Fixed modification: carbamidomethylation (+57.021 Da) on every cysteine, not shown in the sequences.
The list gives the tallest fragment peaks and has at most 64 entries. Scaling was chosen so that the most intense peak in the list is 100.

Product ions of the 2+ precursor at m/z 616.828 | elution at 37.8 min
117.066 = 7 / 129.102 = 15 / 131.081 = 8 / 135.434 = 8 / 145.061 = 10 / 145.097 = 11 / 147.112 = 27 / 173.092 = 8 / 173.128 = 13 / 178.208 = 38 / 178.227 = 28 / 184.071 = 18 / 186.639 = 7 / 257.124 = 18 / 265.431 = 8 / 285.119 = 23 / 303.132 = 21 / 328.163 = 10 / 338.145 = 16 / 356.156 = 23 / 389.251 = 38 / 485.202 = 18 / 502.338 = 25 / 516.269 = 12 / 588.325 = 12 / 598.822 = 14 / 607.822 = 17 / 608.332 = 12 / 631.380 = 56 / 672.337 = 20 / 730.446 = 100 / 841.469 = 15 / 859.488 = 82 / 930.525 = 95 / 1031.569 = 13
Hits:
* GSGTAEVELK[GG]K (prob. 0.98)
Modified residues: a diglycine remnant of ubiquitin on K10
Molecular formula: C51H89N15O20
Share of listed intensity explained: 75%
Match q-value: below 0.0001
From protein: Pyruvate kinase PKM (PKM, P14618)
Annotated peaks: 117.066: a2+, 129.102: y1-H2O+, 145.061: b2+, 145.097: int TA-CO, 147.112: y1+, 173.092: int TA, 184.071: b3-H2O+, 285.119: b4-H2O+, 303.132: b4+, 356.156: b5-H2O+, 389.251: y2+, 485.202: b6-H2O+, 502.338: y3+, 588.325: y10++, 607.822: parent-H2O++, 631.380: y4+, 730.446: y5+, 841.469: y6-H2O+, 859.488: y6+, 930.525: y7+, 1031.569: y8+

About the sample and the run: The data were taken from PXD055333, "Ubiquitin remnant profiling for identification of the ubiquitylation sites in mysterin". Species: Homo sapiens. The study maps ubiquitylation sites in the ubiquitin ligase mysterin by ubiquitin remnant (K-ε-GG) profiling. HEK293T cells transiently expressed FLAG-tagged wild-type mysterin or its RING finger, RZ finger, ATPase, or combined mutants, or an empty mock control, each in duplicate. The sample: strain: HEK293T; material: cells; genotype: mysterin RZ finger mutant (H4509A) overexpression; extract: K-ε-GG ubiquitin remnant peptide enrichment. Digestion protease: trypsin. Fragmentation by HCD; spectra measured on Orbitrap Fusion Lumos.